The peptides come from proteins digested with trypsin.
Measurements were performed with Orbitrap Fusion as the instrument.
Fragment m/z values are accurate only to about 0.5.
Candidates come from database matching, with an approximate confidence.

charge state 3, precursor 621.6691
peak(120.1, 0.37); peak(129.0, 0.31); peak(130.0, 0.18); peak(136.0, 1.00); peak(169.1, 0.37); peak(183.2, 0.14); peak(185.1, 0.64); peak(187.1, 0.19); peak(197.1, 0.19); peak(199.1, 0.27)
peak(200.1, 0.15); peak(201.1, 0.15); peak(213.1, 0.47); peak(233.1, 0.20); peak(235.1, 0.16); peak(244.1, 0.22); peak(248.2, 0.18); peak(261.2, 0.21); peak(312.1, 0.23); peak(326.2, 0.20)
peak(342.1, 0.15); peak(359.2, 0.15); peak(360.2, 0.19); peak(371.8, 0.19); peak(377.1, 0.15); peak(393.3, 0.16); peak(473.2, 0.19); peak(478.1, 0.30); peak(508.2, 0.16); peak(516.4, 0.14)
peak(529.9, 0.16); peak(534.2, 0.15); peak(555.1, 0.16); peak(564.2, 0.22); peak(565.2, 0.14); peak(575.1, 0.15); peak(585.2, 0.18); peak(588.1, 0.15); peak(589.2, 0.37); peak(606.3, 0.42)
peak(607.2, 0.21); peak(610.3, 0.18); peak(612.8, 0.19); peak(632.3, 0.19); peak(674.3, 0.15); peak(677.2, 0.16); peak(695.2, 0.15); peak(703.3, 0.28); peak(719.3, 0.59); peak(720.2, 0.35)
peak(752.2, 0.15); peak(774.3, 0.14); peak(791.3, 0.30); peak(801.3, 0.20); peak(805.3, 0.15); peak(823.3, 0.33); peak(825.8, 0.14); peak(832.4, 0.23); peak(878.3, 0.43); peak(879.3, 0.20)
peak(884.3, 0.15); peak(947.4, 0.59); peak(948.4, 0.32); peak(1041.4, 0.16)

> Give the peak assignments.
248.2 y2
377.1 y3
478.1 y4
606.3 y5
719.3 y6
360.2 y6^2+
832.4 y7
947.4 y8
825.8 y14^2+
213.1 b2
326.2 b3
473.2 b4
516.4 b9^2+
129.0 y1-H2O
589.2 y5-NH3
185.1 a2
120.1 imm. F
607.2 y5 isotope
948.4 y8 isotope

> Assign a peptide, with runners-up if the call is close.
IVIFSC(cam)PVDIIQTETK
Certainty: confident

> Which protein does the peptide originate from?
T-complex protein 1 subunit theta (CCT8, Q7K3J0, Drosophila melanogaster), residues 239 to 254.

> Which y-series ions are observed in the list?
y2, y3, y4, y5, y6, y7, y8 and y14.

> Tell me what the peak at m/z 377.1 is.
m/z 377.1 is identified as y3, representing the last 3 residues (ETK), charge 1+.

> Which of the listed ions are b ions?
b2, b3, b4 and b9.